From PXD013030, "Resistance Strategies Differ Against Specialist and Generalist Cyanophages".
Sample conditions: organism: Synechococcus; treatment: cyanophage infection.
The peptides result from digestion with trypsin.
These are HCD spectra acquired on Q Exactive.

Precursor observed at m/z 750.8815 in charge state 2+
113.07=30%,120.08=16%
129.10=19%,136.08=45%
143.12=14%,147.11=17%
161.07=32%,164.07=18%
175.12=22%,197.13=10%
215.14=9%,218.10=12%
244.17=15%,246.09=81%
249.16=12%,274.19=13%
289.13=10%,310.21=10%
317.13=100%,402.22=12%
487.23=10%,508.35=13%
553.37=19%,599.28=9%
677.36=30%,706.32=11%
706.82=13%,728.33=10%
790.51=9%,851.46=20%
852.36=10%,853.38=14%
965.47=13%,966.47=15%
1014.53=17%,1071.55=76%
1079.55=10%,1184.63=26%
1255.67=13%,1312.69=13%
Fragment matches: y1 (147.11), y7 (851.46), y8 (1014.53), y9 (1071.55), y10 (1184.63), y11 (1255.67), y12 (1312.69), b2 (246.09), b3 (317.13), b5 (487.23), y1-18 (129.10), a1 (161.07), a2 (218.10), a3 (289.13), immonium Y (136.08)
Sequences that fit:
  [Carbamidomethyl]-MGAIGYVNQSYIK (more likely than not)
  M[Carbamidomethyl]GAIGYVNQSYIK (less likely)
The peaks do not settle the modification site.